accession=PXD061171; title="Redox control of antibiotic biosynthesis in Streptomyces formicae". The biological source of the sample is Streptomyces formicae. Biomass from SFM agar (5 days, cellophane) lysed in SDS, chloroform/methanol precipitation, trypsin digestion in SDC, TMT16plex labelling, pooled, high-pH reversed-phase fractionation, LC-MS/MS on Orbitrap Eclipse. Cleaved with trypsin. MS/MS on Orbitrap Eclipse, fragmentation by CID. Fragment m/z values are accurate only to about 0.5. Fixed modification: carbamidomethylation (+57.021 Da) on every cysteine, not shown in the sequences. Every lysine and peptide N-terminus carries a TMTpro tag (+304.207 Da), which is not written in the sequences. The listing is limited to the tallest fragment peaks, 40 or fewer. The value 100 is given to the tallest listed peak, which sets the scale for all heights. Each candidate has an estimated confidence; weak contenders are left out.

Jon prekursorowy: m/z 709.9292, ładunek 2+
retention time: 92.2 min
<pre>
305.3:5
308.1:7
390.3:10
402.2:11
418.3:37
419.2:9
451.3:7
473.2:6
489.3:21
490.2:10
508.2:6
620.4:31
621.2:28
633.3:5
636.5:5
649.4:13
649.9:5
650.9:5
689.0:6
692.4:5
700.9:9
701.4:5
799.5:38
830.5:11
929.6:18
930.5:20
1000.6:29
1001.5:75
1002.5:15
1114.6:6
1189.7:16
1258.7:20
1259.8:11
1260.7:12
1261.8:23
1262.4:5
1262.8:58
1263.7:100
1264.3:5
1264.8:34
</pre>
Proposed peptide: IAMPLVAPFR, firm, 99%
Modified residues: only the fixed ones; Elemental formula: C61[13C]7H112N14[15N]2O14S; Calculated mass: 1417.8440 Da; Explained intensity: 47%; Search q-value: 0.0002; From protein: o-succinylbenzoate synthase (KY5_7740, A0A291QMH2); Observed mass: 1417.844 Da; Residues the ladder does not order: P4-L5, P8-R10
Assigned peaks: 305.3 y2-17, 390.3 a1, 402.2 y3-17, 418.3 b1, 419.2 y3, 473.2 y4-17, 489.3 b2, 620.4 b3, 700.9 p-18^2, 799.5 y7, 830.5 b5, 929.6 b6, 930.5 y8, 1000.6 b7, 1001.5 y9, 1002.5 y9+i